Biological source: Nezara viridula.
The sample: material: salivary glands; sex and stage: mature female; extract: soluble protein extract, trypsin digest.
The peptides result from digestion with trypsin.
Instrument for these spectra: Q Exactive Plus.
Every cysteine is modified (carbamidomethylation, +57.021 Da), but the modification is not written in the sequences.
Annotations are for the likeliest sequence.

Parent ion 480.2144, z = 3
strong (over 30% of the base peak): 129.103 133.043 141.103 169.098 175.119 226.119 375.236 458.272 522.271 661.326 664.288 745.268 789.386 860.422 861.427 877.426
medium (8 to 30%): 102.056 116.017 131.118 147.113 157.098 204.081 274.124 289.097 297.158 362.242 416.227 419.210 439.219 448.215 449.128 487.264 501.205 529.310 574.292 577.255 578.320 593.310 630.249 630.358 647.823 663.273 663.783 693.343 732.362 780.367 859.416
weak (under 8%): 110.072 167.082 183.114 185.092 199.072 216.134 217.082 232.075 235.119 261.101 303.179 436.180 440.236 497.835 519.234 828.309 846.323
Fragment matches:
- y1 +R, 175.12
- y3 +TV, 375.24
- y4 +M[Oxidation], 522.27
- y5 +A, 593.31
- y5++, 297.16
- b4, 501.21
- b5 +E, 630.25
- b6 +D, 745.27
- b7 +T, 846.32
- y4-CH4SO, 458.27
- y5-CH4SO, 529.31
- y6-CH4SO, 630.36
- b7-H2O, 828.31
- immonium E, 102.06
Top hit: DRDNEDTAM[Oxidation]TVR
Assignment confidence: firm
Other candidates: none
Formula: C54H91N19O25S
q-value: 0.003
Measured neutral mass: 1437.621 Da
Residues the ladder does not order: D1-N4, T10-V11
Probably mixed in: NPPHTQVSESGER (3+), giving y4 448.22, y5 577.26, y6 664.29, b8 861.43